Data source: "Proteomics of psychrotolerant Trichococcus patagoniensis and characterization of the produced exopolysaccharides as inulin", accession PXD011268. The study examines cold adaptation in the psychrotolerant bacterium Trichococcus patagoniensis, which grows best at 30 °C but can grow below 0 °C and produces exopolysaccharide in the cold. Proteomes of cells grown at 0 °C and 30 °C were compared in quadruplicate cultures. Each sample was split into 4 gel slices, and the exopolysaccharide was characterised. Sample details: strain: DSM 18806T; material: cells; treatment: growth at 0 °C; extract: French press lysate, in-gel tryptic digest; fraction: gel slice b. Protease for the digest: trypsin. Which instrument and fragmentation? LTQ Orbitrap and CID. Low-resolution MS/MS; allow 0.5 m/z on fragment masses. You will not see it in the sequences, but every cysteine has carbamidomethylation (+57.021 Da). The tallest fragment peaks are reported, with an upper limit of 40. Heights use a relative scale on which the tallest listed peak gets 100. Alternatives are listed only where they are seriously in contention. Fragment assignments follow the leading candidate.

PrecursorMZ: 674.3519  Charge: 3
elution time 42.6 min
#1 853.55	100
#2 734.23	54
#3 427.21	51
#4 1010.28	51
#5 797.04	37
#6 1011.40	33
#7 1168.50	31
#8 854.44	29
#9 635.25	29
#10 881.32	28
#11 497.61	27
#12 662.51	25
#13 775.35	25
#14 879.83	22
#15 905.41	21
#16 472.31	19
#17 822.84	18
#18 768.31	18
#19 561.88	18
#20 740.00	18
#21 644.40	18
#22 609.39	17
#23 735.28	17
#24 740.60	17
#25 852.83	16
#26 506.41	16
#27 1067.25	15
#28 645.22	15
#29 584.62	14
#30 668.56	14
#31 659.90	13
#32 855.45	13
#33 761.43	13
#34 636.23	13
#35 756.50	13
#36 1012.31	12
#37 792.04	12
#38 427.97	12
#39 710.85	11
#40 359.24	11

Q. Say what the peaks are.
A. y3 +IAR = 359.24 | y5 +HL = 609.39 | y6 +F = 756.50 | y7 +P = 853.55 | y7++ = 427.21 | y9++ +GT = 506.41 | y11++ +FE = 644.40 | b6 = 734.23 | b7 +F = 881.32 | b8 +E = 1010.28 | b10 +GT = 1168.50 | b14-H2O++ = 822.84 | y4 or b4 = 472.31 | b10++ or y15+++ = 584.62 | b13++ or y13++ = 775.35 | precursor-H2O+++ = 668.56 | b6 isotope = 735.28 | y7 isotope = 854.44

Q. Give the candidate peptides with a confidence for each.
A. IRDSFDFEGTPFHLIAR (99%)

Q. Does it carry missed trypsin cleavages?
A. missed=1; after R2.

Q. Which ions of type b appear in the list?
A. b6, b7, b8 and b10.

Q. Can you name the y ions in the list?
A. y3, y5, y6, y7, y9 and y11.